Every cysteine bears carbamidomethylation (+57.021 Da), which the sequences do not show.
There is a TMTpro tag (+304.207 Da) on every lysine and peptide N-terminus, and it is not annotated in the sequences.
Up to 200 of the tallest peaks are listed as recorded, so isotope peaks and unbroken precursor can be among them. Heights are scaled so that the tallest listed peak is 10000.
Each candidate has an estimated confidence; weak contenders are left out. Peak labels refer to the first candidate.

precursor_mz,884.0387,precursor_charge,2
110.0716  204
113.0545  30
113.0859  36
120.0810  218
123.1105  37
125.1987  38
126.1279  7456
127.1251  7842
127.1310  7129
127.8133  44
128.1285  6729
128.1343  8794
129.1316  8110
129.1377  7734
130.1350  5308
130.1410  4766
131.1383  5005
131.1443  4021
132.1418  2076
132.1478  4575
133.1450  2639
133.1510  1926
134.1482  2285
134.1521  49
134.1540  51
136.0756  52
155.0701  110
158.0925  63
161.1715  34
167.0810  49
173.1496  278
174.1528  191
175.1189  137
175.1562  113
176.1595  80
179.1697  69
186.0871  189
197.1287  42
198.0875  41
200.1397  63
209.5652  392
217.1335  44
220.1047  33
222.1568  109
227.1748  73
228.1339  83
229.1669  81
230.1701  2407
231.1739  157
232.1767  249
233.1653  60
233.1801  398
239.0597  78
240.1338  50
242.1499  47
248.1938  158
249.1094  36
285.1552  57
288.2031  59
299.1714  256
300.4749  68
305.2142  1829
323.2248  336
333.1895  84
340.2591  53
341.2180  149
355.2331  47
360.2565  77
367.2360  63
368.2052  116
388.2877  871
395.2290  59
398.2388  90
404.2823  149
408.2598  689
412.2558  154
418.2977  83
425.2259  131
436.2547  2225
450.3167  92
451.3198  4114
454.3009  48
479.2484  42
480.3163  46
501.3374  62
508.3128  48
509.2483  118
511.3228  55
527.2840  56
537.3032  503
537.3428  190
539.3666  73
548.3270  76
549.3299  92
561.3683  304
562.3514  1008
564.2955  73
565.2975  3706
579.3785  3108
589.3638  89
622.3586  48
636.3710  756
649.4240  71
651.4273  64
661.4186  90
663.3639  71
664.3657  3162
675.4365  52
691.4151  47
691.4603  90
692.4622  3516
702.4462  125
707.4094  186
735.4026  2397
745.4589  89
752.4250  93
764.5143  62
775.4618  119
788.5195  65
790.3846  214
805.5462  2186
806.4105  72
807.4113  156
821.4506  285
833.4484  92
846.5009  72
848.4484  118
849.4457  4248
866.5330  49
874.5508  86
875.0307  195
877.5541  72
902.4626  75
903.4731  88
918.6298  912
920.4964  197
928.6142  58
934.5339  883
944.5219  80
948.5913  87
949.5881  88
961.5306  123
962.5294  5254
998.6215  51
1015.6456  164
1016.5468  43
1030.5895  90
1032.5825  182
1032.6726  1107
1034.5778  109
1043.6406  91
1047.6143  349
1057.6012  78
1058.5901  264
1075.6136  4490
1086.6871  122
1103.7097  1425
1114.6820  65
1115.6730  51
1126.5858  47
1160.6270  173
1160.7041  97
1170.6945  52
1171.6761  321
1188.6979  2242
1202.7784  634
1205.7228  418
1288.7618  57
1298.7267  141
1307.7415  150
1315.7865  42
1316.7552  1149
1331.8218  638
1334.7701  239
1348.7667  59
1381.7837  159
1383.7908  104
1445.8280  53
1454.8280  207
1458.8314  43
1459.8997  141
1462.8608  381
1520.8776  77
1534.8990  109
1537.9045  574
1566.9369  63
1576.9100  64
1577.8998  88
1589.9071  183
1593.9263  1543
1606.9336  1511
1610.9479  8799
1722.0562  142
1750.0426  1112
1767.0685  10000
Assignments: y1 +K = 451.3198, y2 +Q = 579.3785, y3 +L = 692.4622, y4 +L = 805.5462, y5 +L = 918.6298, y6 +N = 1032.6726, y7 +A = 1103.7097, y8 +V = 1202.7784, y9 +E = 1331.8218, b1 +M = 436.2547, b2 +E = 565.2975, b3 +V = 664.3657, b4 +A = 735.4026, b5 +N = 849.4457, b6 +L = 962.5294, b7 +L = 1075.6136, b8 +L = 1188.6979, b9 +Q = 1316.7552, y2-H2O = 561.3683, y2-NH3 = 562.3514, y3-NH3 = 675.4365, y4-NH3 = 788.5195, y6-NH3 = 1015.6456, y7-NH3 = 1086.6871, b6-H2O = 944.5219, b7-H2O = 1057.6012, b7-NH3 = 1058.5901, b8-H2O = 1170.6945, b8-NH3 = 1171.6761, a1 = 408.2598, a2 = 537.3032, a3 = 636.3710, a4 = 707.4094, a5 = 821.4506, a6 = 934.5339, a7 = 1047.6143, a8 = 1160.7041, a9 = 1288.7618, precursor-H2O++ = 875.0307, precursor = 1767.0685, internal AN-CO = 158.0925, internal AN = 186.0871, internal NL-CO = 200.1397, internal LL = 227.1748, internal NL = 228.1339, internal LQ = 242.1499, internal VAN = 285.1552, internal ANL = 299.1714, internal LLL = 340.2591, internal NLL = 341.2180, internal LLQ = 355.2331, internal VANL = 398.2388, internal ANLL = 412.2558, internal NLLL = 454.3009, tag ion = 305.2142, tag reporter = 126.1279, tag reporter = 127.1251, tag reporter = 127.1310, tag reporter = 128.1285, tag reporter = 128.1343, tag reporter = 129.1316, tag reporter = 129.1377, tag reporter = 130.1350, tag reporter = 130.1410, tag reporter = 131.1383, tag reporter = 131.1443, tag reporter = 132.1418, tag reporter = 132.1478, tag reporter = 133.1450, tag reporter = 133.1510, tag reporter = 134.1482, tag reporter = 134.1521, tag reporter = 134.1540
Sequence: MEVANLLLQK
Conf.: secure, 99%
Alternatives: none found
Mass error: +0.4 ppm | Share of listed intensity explained: 84% | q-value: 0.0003 | From protein: Ankyrin-3 isoform X22 (ANK3, A0A9F5N0V8) | Precursor neutral mass: 1766.063 Da | Order taken from the database: none

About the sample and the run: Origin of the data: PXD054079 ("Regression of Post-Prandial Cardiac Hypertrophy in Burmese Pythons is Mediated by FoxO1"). The sample was taken from Python bivittatus. The sample: material: heart ventricle tissue; mixed: pooled feeding timepoints (TMT multiplex). Proteins were subjected to digestion with trypsin. Acquired on Q Exactive HF-X. Fragment peaks have been charge-reduced to 1+ wherever their charge could be determined.